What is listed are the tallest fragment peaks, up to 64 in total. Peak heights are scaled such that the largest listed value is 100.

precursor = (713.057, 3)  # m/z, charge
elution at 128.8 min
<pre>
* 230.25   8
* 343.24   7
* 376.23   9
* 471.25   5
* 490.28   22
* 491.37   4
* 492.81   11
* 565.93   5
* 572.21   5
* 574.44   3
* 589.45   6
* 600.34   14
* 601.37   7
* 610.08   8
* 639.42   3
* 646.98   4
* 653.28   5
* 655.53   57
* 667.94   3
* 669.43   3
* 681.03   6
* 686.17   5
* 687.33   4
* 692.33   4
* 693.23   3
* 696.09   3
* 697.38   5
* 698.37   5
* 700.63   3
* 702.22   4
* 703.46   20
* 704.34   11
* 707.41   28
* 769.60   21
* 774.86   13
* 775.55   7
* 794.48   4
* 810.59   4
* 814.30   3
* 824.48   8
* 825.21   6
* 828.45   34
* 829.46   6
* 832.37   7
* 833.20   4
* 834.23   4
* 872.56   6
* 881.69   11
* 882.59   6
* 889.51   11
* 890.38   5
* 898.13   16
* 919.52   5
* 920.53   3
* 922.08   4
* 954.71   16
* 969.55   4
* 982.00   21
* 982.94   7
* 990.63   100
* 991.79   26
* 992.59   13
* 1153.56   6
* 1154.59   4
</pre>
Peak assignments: y7 at 990.63 | y9++ at 655.53 | b5 at 828.45 | precursor-H2O+++ at 707.41 | y7 M+1 at 991.79 | y2 at 490.28 | y11++ at 769.60 | y4 at 703.46 | y13++ at 898.13 | b3 at 600.34 | b11++ at 774.86 | b6++ at 492.81 | y4 M+1 at 704.34 | b13++ at 881.69 | y1 at 376.23 | b12++ at 824.48 | b8++ at 610.08 | y5 at 832.37 | b1 at 343.24 | b3 M+1 at 601.37 | y3 at 589.45 | b5 M+1 at 829.46 | y8 at 1153.56 | y6 at 919.52 | b2 at 471.25 | b9++ at 653.28 | y5 M+1 at 833.20 | y8 M+1 at 1154.59 | y2 M+1 at 491.37 | b7++ at 574.44 | y6 M+1 at 920.53
Assignment: [TMT6plex]-LQEIDRYASENVNK[TMT6plex], probability 0.99
Formula: C87[13C]8H155N23[15N]2O30; Calculated monoisotopic mass: 2136.1581 Da; Cleavages seen: 12 of 13; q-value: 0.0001; Neutral mass: 2136.149 Da

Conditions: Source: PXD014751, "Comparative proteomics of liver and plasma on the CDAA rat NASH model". Sample: Rattus norvegicus. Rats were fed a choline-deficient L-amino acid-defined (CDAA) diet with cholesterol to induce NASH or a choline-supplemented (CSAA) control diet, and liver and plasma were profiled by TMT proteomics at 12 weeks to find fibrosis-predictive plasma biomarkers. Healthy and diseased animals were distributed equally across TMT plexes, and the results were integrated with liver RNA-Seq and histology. Conditions of this sample: strain: Han Wistar (RjHan:WI); time: 12 weeks on diet; diet: CDAA and CSAA animals mixed in one TMT plex. Proteins were digested with trypsin. Acquired on Orbitrap Fusion Lumos with CID. Fragments were measured at unit resolution, so match them within 0.5 m/z.